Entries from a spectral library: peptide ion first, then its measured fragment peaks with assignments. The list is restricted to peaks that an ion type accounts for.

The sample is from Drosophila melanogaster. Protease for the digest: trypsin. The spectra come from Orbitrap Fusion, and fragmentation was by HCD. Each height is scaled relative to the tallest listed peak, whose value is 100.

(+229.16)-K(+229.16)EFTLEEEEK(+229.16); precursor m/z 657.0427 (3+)
187.145 4 internal TL-CO
215.140 4 internal TL
230.171 100 cleaved tag
231.098 4 internal EE-CO
241.083 7 internal EE-H2O
259.093 5 internal EE
294.219 10 b1++
358.740 59 b2++
376.277 51 y1
432.275 40 b3++
473.794 13 b4-H2O++
482.799 68 b4++
487.310 7 y2-H2O
505.320 39 y2
539.342 23 b5++
587.431 9 b1
603.863 41 b6++
616.353 6 y3-H2O
634.364 31 y3
651.042 16 p-H2O+++
668.385 23 b7++
716.474 9 b2
732.907 12 b8++
745.397 6 y4-H2O
763.407 28 y4
797.428 5 b9++
863.544 6 b3
874.440 7 y5-H2O
892.451 20 y5
964.592 6 b4
1005.536 9 y6
1106.585 5 y7
1206.721 3 b6
Certainty: 0.99